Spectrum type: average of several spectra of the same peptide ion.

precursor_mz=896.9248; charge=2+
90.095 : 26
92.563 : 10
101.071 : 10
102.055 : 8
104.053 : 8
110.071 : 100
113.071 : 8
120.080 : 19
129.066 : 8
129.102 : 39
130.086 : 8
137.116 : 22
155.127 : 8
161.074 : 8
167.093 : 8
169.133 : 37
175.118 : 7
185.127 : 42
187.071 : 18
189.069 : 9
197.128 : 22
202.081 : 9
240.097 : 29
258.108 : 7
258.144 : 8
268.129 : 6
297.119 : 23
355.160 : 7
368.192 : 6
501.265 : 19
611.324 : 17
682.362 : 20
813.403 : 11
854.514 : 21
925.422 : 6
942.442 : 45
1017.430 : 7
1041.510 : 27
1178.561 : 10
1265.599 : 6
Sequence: EQGVNSHVEMAAAFHR(+10.01)
How sure: 99%
Modifications: a heavy SILAC label on R16 | Monoisotopic mass: 1791.8350 Da | Matched intensity: 56% | Protein: Phosphoribosylformylglycinamidine synthase (purL, P15254) | Residues the ladder does not order: E1-Q2, G3-N5, A12-H15
Fragment assignments: 185.127 y1, 611.324 y5, 682.362 y6, 813.403 y7, 942.442 y8, 1041.510 y9, 1178.561 y10, 1265.599 y11, 258.108 b2, 925.422 y8-NH3, 240.097 b2-H2O, 297.119 b3-H2O, 102.055 a1, 202.081 internal-NS, 101.071 Imm-Q, 104.053 Imm-M, 110.071 Imm-H, 120.080 Imm-F

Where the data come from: organism=Escherichia coli. The fragments were produced by HCD.